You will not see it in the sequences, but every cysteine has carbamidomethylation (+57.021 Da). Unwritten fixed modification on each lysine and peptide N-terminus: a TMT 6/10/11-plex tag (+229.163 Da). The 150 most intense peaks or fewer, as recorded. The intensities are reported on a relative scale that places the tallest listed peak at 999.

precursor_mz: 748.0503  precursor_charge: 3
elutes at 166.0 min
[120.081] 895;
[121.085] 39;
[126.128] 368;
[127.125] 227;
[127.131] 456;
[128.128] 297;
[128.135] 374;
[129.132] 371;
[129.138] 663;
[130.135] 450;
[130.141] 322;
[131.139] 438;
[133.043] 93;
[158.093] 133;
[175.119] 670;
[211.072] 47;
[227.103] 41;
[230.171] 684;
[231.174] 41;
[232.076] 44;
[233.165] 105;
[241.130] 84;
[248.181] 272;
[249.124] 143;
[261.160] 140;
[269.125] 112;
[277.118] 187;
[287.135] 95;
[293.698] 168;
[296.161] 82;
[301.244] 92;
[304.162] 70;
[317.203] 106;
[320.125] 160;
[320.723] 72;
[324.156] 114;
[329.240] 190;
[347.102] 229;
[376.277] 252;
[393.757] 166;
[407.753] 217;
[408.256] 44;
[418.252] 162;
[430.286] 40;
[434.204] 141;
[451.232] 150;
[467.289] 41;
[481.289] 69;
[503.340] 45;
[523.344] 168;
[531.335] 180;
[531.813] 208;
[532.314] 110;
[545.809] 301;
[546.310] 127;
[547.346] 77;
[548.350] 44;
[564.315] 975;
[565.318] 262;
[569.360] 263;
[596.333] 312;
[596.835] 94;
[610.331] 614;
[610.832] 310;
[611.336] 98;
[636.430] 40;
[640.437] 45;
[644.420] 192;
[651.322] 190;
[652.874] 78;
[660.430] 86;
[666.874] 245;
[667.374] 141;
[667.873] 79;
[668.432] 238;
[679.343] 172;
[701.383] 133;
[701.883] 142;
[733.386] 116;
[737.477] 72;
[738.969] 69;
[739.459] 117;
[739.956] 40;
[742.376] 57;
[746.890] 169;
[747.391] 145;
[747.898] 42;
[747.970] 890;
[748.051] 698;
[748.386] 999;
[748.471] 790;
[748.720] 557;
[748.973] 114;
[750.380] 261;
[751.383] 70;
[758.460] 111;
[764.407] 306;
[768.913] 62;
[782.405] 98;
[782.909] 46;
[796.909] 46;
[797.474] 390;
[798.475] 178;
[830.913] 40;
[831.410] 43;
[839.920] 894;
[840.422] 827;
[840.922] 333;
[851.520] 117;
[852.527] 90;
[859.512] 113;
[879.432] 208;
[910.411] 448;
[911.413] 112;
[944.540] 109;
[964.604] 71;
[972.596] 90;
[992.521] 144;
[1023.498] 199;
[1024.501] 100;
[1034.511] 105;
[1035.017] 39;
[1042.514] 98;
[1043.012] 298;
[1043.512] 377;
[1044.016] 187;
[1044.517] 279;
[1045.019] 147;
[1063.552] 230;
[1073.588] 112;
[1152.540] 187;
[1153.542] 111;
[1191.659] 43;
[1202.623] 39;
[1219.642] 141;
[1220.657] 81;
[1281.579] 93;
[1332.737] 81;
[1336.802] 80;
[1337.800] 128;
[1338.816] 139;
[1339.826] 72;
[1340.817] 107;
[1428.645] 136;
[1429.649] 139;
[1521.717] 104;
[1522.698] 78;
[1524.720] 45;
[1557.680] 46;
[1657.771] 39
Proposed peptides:
#1 VTRVEFEELCADLFER, 0.99
Precursor mass error: -0.5 ppm | Intensity explained: 66% | Backbone bonds with an ion: 15 of 15 | Protein match: Hypoxia up-regulated protein 1 (HYOU1, Q9Y4L1) | Residues: 343-358 | Organism: Homo sapiens | Observed mass: 2241.129 Da | Order not fixed by the main ion series: none
Peaks accounted for:
| m/z | ion |
|---|---|
| 120.081 | imm F |
| 121.085 | imm F isotope |
| 126.128 | reporter |
| 127.125 | reporter |
| 127.131 | reporter |
| 128.128 | reporter |
| 128.135 | reporter |
| 129.132 | reporter |
| 129.138 | reporter |
| 130.135 | reporter |
| 130.141 | reporter |
| 131.139 | reporter |
| 133.043 | imm C(cam) |
| 158.093 | y(1)-17 |
| 175.119 | y(1) |
| 230.171 | tag ion |
| 231.174 | tag ion isotope |
| 232.076 | CA internal |
| 233.165 | LF-28 internal |
| 249.124 | EF-28 internal |
| 261.160 | LF internal |
| 277.118 | EF internal |
| 287.135 | y(2)-17 |
| 293.698 | b(3)^2 |
| 301.244 | a(1) |
| 304.162 | y(2) |
| 329.240 | b(1) |
| 347.102 | CAD internal |
| 407.753 | b(5)^2 |
| 408.256 | b(5)^2 isotope |
| 430.286 | b(2) |
| 434.204 | y(3)-17 |
| 451.232 | y(3) |
| 481.289 | b(6)^2 |
| 545.809 | b(7)^2 |
| 546.310 | b(7)^2 isotope |
| 564.315 | y(4) |
| 565.318 | y(4) isotope |
| 569.360 | b(3)-17 |
| 610.331 | b(8)^2 |
| 610.832 | b(8)^2 isotope |
| 611.336 | b(8)^2 2nd isotope |
| 666.874 | b(9)^2 |
| 667.374 | b(9)^2 isotope |
| 667.873 | b(9)^2 2nd isotope |
| 668.432 | b(4)-17 |
| 679.343 | y(5) |
| 742.376 | p-17^3 |
| 748.051 | p^3 |
| 748.386 | p^3 isotope |
| 748.720 | p^3 2nd isotope |
| 750.380 | y(6) |
| 751.383 | y(6) isotope |
| 782.405 | b(11)^2 |
| 782.909 | b(11)^2 isotope |
| 797.474 | b(5)-17 |
| 798.475 | b(5)-17 isotope |
| 830.913 | b(12)-18^2 |
| 831.410 | b(12)-18^2 isotope |
| 839.920 | b(12)^2 |
| 840.422 | b(12)^2 isotope |
| 840.922 | b(12)^2 2nd isotope |
| 910.411 | y(7) |
| 911.413 | y(7) isotope |
| 944.540 | b(6)-17 |
| 1023.498 | y(8) |
| 1024.501 | y(8) isotope |
| 1034.511 | b(15)^2 |
| 1035.017 | b(15)^2 isotope |
| 1073.588 | b(7)-17 |
| 1152.540 | y(9) |
| 1153.542 | y(9) isotope |
| 1202.623 | b(8)-17 |
| 1281.579 | y(10) |
| 1332.737 | b(9) |
| 1428.645 | y(11) |
| 1429.649 | y(11) isotope |
| 1557.680 | y(12) |
Apparently also in the isolation window: STLINTLFK, charge 2, m/z 747.97; its peaks: y(1) 376.277, b(2) 418.252, y(2) 523.344, b(3) 531.335, y(3) 636.430, b(4) 644.420, y(4) 737.477, b(5) 758.460, y(5) 851.520, b(6) 859.512, y(6) 964.604, b(7) 972.596

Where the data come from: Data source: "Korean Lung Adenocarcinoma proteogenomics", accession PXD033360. Source species: Homo sapiens. The sample: material: lung tissue; clinical group: never-smoker lung adenocarcinoma without EGFR or ALK alteration; extract: tryptic peptides, high-pH reversed-phase fraction, global proteome; fraction: 7. Proteins were cut into peptides with trypsin. MS2 spectra: HCD, acquired on Q Exactive.